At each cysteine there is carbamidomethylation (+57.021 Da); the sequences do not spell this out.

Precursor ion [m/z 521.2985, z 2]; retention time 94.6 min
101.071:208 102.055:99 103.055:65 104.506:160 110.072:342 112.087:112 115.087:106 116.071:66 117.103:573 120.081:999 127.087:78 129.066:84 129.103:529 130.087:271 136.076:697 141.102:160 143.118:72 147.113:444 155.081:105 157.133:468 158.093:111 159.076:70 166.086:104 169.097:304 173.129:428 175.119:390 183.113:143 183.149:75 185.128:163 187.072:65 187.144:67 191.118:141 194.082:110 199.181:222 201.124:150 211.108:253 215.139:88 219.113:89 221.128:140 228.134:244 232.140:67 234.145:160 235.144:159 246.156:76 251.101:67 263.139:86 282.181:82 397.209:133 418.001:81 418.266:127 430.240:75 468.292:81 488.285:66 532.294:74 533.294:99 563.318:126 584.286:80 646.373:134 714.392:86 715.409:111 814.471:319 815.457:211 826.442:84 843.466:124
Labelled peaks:
y1	147.113
y4	418.266
y5	533.294
y6	646.373
y8	814.471
b2	228.134
y1-H2O	129.103
y1-NH3	130.087
b2-NH3	211.108
immonium Q	101.071
Likeliest peptide: VQPAIDSALK (firm, 99%)
Formula: C46H80N12O15
Calculated mass: 1040.5866 Da
Precursor error: -4.0 ppm
Share of listed intensity explained: 22%
Protein match: Chaperone protein ClpB (clpB, Q7WHB6)
Residues: 60-69
Observed mass: 1040.582 Da
Residues whose order the peaks leave open: V1-Q2, P3-A4, S7-L9

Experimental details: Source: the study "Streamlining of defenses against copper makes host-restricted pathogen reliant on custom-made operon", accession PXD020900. Taxonomy: Bordetella bronchiseptica. Conditions of this sample: material: cells; medium: Stainer-Scholte medium. Protease: trypsin. Data were collected on Q Exactive.